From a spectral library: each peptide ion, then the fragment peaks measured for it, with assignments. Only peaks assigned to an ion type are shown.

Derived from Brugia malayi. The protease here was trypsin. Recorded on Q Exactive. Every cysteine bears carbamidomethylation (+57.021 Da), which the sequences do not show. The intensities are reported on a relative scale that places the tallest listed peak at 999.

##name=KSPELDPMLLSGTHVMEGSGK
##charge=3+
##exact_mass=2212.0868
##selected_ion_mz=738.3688
Peak m/z, Height, assignment
129.102, 999, y1-H2O
110.071, 379, Imm-H
199.107, 309, b2-NH3
666.657, 276, y19³⁺
455.211, 261, int. PELD
1089.492, 217, y11
608.267, 202, y6
999.482, 193, y19²⁺
147.112, 181, y1
732.363, 170, precursor-H2O³⁺
348.185, 153, y4
1202.575, 146, y12
204.133, 135, y2
670.338, 130, b6
772.379, 120, y15²⁺
314.133, 114, int. SPE
216.133, 110, b2
383.166, 104, int. SGTH
707.334, 103, y7
342.182, 102, int. PML
130.086, 101, y1-NH3
104.053, 99, Imm-M
340.184, 97, int. PEL
1042.995, 96, y20²⁺
157.097, 92, b3²⁺
//
Reliability: secure, 99%